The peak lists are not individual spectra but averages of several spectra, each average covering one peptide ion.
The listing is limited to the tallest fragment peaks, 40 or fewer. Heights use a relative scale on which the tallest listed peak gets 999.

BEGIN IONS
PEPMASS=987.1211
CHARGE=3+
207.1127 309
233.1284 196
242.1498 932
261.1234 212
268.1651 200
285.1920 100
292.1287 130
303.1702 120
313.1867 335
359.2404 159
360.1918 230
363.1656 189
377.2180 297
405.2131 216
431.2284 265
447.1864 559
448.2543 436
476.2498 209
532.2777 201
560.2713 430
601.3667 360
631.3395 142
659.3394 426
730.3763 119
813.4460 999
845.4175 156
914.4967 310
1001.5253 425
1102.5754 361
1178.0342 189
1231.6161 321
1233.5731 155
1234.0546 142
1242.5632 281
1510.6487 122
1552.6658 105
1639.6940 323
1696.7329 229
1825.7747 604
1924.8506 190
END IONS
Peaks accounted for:
y3 +LAR 359.2404
y5 +LE 601.3667
y7 +PD 813.4460
y8 +T 914.4967
y9 +S 1001.5253
y10 +T 1102.5754
y11 +E 1231.6161
y12 +C[+305.0682] 1639.6940
y13 +W 1825.7747
y14 +V 1924.8506
y19++ 1242.5632
b3 +GLA 242.1498
b4 +Y 405.2131
b5 +A 476.2498
y19-NH3++ 1234.0546
a4 377.2180
a5 448.2543
PY-CO internal 233.1284
PY internal 261.1234
PYAD internal 447.1864
PYADL internal 560.2713
PYADLV internal 659.3394
Shortlist: {"GLAYAPYADLVWC[+305.0682]ETSTPDLELAR": "very strong, 99%"}
PTMs: glutathionylation on C13
Elemental formula: C130H195N31O44S2
Monoisotopic mass: 2958.3416 Da
Protein: Isocitrate lyase (aceA, P0A9G6)
Position in protein: 276-299
Taxon: Escherichia coli
Order taken from the database: G1-A3, P6-L10, P18-D19, L20-E21, L22-R24

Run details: Derived from Escherichia coli. Fragmentation used: HCD.